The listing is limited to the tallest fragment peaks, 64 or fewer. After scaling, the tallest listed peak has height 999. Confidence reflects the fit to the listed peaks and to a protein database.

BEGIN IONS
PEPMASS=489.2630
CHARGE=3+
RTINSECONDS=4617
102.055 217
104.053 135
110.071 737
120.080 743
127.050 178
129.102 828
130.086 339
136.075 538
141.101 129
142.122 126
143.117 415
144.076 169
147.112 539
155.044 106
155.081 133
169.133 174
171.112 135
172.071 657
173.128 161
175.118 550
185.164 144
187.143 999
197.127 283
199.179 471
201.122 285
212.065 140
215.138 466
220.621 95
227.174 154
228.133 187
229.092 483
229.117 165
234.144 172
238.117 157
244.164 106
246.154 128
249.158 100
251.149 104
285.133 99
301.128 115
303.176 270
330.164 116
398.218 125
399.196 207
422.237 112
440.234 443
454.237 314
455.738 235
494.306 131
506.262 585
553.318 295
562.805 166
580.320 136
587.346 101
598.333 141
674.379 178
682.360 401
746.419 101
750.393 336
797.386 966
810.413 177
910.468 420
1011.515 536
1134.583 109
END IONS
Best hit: NGGLITLDELHQR
P(correct): 99%
Next best: -
Mods: none; Molecular formula: C62H104N20O21; Theoretical neutral mass: 1464.7685 Da; Error: -0.9 ppm; Share of listed intensity explained: 62%; Backbone bonds with an ion: 11 of 12; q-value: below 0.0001; From protein: Vacuolar-sorting protein SNF8 (SNF8, A0A671WU69); Protein's organism: Sparus aurata; Neutral mass: 1464.767 Da; Residues the ladder does not order: N1-G2
Fragment assignments: 187.143: internal IT-CO, 797.386: y6, 110.071: imm H, 172.071: b2, 506.262: y8++, 175.118: y1, 1011.515: y8, 229.092: b3, 199.179: internal LI-CO, 215.138: internal IT, 440.234: y3, 910.468: y7, 143.117: internal GL-CO, 682.360: y5, 553.318: y4, 201.122: internal LD-CO, 197.127: internal IT-H2O, 303.176: y2, 455.738: y7++, 102.055: imm E, 399.196: y6++, 228.133: internal GGL, 144.076: a2, 562.805: y9++, 229.117: internal LD, 227.174: internal LI, 212.065: b3-NH3, 171.112: internal GL, 330.164: internal TLD, 155.044: b2-NH3, 251.149: internal LH, 220.621: y3++

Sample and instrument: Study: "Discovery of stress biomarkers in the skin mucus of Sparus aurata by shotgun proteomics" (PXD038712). Source species: Sparus aurata. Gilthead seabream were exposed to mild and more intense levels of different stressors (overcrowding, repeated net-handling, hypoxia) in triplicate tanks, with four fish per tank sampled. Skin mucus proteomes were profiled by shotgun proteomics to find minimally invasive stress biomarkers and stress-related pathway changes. Skin mucus diluted, solubilised with DTT/EDTA buffer, cleaned up with a 2D clean-up kit, SP3 preparation, trypsin/LysC digestion; nanoLC C18 (50 cm) on Q Exactive, positive DDA top-10 HCD. Recorded for this sample: material: skin mucus; treatment: hypoxia. The digesting enzyme was trypsin. For these measurements the instrument was Q Exactive.